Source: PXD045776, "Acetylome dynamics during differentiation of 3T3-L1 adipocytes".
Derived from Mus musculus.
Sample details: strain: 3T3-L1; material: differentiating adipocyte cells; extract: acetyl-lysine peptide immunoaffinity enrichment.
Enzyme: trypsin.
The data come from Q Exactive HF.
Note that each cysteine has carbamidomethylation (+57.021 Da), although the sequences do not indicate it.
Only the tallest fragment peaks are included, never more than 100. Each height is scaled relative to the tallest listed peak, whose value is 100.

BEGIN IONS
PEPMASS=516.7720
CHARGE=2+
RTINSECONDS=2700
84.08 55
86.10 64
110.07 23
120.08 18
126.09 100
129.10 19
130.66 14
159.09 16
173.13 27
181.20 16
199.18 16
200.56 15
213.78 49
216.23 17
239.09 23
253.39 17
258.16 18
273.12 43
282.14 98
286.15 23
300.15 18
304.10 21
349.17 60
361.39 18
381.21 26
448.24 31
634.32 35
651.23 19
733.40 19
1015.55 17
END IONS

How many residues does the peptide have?
Number of residues: 8.

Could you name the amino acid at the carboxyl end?
Lysine, i.e. K.

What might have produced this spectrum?
EK(ac)VWVSDK (99%)

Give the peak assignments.
349.17	y3 +SDK
448.24	y4 +V
634.32	y5 +W
300.15	b2 +EK(ac)
129.10	y1-18
282.14	b2-18
381.21	b3-18
84.08	imm(K-17)
126.09	imm(K(ac)-17)
159.09	imm(W)

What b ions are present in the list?
b2.